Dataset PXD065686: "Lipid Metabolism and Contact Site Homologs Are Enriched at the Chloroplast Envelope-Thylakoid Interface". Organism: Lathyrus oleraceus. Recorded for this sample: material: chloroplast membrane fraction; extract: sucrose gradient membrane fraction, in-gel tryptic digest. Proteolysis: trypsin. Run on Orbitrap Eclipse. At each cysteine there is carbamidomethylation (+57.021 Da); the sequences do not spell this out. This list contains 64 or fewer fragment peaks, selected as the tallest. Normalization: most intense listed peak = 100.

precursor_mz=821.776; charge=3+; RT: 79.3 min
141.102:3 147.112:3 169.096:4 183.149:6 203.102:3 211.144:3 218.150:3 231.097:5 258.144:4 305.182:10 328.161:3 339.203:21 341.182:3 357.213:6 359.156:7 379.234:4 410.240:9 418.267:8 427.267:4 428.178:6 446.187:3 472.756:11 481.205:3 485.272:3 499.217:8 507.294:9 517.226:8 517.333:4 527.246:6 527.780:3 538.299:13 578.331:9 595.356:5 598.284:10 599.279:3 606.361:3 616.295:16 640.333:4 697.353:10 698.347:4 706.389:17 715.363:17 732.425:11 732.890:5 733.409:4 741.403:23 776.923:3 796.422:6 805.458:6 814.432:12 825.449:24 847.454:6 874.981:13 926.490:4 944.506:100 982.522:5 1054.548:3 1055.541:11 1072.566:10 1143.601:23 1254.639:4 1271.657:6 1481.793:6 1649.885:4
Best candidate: TEQSAVVVPAPLQAQPDSQVLSAK, probability 0.99
Theoretical neutral mass: 2462.3017 Da
Cleavages seen: 20 of 23
Source protein: Uncharacterized protein (KIW84_064789, A0A9D4WFA7)
Position in protein: 102-125
Species: Pisum sativum
Marked peaks: 141.102 (PA-CO internal), 147.112 (y1), 169.096 (PA internal), 183.149 (PL-CO internal), 203.102 (a2), 211.144 (PL internal), 218.150 (y2), 231.097 (b2), 258.144 (SAV internal), 305.182 (y3), 328.161 (QAQ internal), 339.203 (PLQ internal), 357.213 (SAVV internal), 359.156 (b3), 379.234 (PAPL internal), 410.240 (APLQ internal), 418.267 (y4), 428.178 (b4-H2O), 446.187 (b4), 472.756 (y9++), 499.217 (b5-H2O), 507.294 (PAPLQ internal), 517.226 (b5), 517.333 (y5), 527.246 (PDSQV internal), 527.780 (y10-H2O++), 538.299 (PLQAQ internal), 578.331 (PAPLQA internal), 598.284 (b6-H2O), 616.295 (b6), 640.333 (PDSQVL internal), 697.353 (b7-H2O), 715.363 (b7), 732.425 (y7), 732.890 (y14-NH3++), 741.403 (y14++), 776.923 (y15++), 796.422 (b8-H2O), 814.432 (b8), 825.449 (y16++), 847.454 (y8), 874.981 (y17++), 926.490 (y9-H2O), 944.506 (y9), 982.522 (b10), 1054.548 (y10-H2O), 1055.541 (y10-NH3), 1072.566 (y10), 1143.601 (y11), 1254.639 (y12-NH3), 1271.657 (y12), 1481.793 (y14), 1649.885 (y16)